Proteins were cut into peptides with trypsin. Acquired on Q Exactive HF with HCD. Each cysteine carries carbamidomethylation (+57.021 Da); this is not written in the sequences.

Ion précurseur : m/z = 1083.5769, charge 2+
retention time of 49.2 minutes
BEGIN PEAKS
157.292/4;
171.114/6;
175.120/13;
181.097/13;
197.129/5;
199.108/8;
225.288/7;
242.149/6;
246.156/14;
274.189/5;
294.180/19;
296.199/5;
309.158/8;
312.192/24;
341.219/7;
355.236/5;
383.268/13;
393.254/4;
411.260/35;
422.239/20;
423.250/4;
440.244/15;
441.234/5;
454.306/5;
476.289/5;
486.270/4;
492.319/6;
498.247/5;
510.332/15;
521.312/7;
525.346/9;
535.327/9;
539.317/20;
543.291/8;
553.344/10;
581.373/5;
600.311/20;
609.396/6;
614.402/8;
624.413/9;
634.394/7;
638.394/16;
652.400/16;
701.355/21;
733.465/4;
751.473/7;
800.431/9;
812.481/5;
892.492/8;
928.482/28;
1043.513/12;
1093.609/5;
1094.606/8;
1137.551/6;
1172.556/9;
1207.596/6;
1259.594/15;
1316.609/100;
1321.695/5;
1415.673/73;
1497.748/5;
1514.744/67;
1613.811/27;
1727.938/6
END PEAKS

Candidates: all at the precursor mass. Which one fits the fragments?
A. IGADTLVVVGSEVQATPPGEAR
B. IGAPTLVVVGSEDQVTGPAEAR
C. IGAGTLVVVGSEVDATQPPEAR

The answer is IGAPTLVVVGSEDQVTGPAEAR, option B. Count of matched b and y ions: 4 for A, 20 for B and 4 for C.

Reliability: confident
Peak annotations:
171.114  b2
175.120  y1
181.097  internal-PT-H2O
199.108  internal-PT
242.149  b3
246.156  y2
294.180  internal-PTL-H2O
312.192  internal-PTL
355.236  internal-VVVG
411.260  internal-PTLV
422.239  b5-H2O
440.244  b5
510.332  internal-PTLVV
535.327  b6-H2O
543.291  y5
553.344  b6
600.311  y6
609.396  internal-PTLVVV
624.413  a7
634.394  b7-H2O
652.400  b7
701.355  y7
733.465  b8-H2O
751.473  b8
800.431  y8
928.482  y9
1043.513  y10
1172.556  y11
1259.594  y12
1316.609  y13
1415.673  y14
1514.744  y15
1613.811  y16